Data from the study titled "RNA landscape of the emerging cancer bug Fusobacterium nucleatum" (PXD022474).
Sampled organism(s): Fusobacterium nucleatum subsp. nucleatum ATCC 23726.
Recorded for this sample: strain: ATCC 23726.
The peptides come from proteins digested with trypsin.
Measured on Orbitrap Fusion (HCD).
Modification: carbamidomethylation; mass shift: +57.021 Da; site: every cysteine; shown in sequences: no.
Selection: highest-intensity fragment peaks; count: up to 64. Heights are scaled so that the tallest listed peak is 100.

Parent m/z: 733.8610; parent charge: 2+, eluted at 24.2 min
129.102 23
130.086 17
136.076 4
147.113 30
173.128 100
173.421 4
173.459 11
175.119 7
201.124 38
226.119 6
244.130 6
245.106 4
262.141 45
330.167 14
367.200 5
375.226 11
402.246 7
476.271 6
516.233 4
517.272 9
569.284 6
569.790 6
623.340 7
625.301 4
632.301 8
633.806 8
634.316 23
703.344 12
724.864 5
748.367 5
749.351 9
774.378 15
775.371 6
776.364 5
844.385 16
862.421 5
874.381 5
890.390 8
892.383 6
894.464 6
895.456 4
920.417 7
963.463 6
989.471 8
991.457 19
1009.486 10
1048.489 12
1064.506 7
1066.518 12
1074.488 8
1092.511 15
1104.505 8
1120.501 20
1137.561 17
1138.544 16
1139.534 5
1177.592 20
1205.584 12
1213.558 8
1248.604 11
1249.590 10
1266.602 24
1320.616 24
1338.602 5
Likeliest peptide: SIEAGDRDFTLDK
Confidence: very high
Competing matches: -
Modified residues: none
Molecular formula: C62H99N17O24
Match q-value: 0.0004
From protein: Uncharacterized protein (HMPREF0397_1289, D5RDK4)
Protein's organism: Fusobacterium nucleatum
Neutral mass: 1465.707 Da
Identified fragments:
| m/z | ion |
|---|---|
| 147.113 | y1 |
| 262.141 | y2 |
| 375.226 | y3 |
| 476.271 | y4 |
| 623.340 | y5 |
| 894.464 | y7 |
| 1009.486 | y8 |
| 1066.518 | y9 |
| 1137.561 | y10 |
| 569.284 | y10²⁺ |
| 1266.602 | y11 |
| 633.806 | y11²⁺ |
| 201.124 | b2 |
| 330.167 | b3 |
| 844.385 | b8 |
| 991.457 | b9 |
| 1092.511 | b10 |
| 1205.584 | b11 |
| 1320.616 | b12 |
| 129.102 | y1-H2O |
| 130.086 | y1-NH3 |
| 244.130 | y2-H2O |
| 1248.604 | y11-H2O |
| 1249.590 | y11-NH3 |
| 1074.488 | b10-H2O |
| 173.128 | a2 |
| 1064.506 | a10 |
| 1177.592 | a11 |
| 724.864 | parent-H2O²⁺ |
| 569.790 | y10²⁺ M+1 |